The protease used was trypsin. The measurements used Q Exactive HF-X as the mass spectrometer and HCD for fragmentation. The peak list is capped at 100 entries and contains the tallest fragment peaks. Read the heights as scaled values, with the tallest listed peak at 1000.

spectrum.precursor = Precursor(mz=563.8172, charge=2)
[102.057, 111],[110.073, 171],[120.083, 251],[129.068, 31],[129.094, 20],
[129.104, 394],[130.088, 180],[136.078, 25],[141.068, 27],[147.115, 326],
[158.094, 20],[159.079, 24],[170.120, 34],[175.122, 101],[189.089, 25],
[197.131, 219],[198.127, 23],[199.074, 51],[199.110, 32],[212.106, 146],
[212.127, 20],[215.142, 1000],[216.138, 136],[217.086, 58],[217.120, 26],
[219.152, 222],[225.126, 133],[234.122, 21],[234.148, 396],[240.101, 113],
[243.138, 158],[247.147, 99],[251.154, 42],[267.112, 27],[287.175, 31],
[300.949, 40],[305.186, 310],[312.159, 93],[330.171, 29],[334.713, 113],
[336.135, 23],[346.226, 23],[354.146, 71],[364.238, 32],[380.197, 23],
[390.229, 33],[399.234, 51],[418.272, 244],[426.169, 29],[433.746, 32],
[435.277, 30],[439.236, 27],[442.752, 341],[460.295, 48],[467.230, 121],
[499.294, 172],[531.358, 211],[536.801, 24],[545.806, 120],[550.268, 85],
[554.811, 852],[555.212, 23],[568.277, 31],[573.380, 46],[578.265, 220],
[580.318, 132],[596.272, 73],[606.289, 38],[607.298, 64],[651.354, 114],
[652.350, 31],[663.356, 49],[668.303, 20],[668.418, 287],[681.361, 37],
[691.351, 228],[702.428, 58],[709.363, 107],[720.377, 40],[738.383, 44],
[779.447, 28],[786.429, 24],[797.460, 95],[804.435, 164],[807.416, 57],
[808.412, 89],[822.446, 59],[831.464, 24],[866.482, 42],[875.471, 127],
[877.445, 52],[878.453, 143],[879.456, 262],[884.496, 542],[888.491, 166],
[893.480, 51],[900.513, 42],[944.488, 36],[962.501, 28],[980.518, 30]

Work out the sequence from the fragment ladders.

A precursor at m/z 563.8172 with charge 2+ means a neutral mass of 1125.620 Da.

Here is the y series, read from the C-terminus and starting from water plus a proton (19.018):
y1 147.115: +128.097 = K
y2 234.148: +87.033 = S
y3 305.186: +71.038 = A
y4 418.272: +113.086 = L/I
y5 531.358: +113.086 = L/I
y6 668.418: +137.060 = H
y7 797.460: +129.042 = E
y8 884.496: +87.036 = S
From the end of the y ladder to the whole peptide (MH+): 242.13 = a gap that may be E + L/I, or K + N (this step gives no order)

Reading from the N-terminal end, the b series starts at a proton (1.007):
b2 243.138: +242.131 = a gap that may be E + L/I, or K + N (this step gives no order)
b3 330.171: +87.033 = S
b5 596.272: +266.101 = a gap that may be E + H (this step gives no order)
b6 709.363: +113.091 = L/I
b7 822.446: +113.083 = L/I
b8 893.480: +71.034 = A
b9 980.518: +87.038 = S
The last b ion falls 128.10 short of MH+ minus water, which corresponds to K

What the steps support is (242.131 Da)SEHLLASK; they leave the rest open. Any L could be I.

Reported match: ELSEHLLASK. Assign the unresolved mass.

242.131: EL, 242.127 by calculation
Its calculated mass is 1125.603 Da, and the precursor gives 1125.620.

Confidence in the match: confident
Fragment ions:
a2 215.142
prec-H2O^2 554.811
y8 884.496
y2 234.148
y1-H2O 129.104
y8^2 442.752
y1 147.115
y3 305.186
y6 668.418
y4 418.272
b6-H2O 691.351
b5-H2O 578.265
y5 531.358
y1-NH3 130.088
y9^2 499.294
imm H 110.073
b7-H2O 804.435
b2 243.138
y2-H2O 216.138
b2-H2O 225.126
b8-H2O 875.471
int LSEH 467.230
y6^2 334.713
a1 102.057
b6 709.363
y7 797.460
b3-H2O 312.159
b5 596.272
int SEH 354.146
b7 822.446
int SE 217.086
b8 893.480
int SE-H2O 199.074
y7^2 399.234
int HL 251.154
y8-H2O 866.482
y7-H2O^2 390.229
int HLL 364.238
y8-H2O^2 433.746
y3-H2O 287.175
a5 568.277
int HLLA 435.277
b9 980.518
b3 330.171
y7-H2O 779.447
b9-H2O 962.501
int AS-H2O 141.068
int EH 267.112
y2-NH3 217.120
int SE-CO 189.089
int AS 159.079
int EHL 380.197
int SEH-H2O 336.135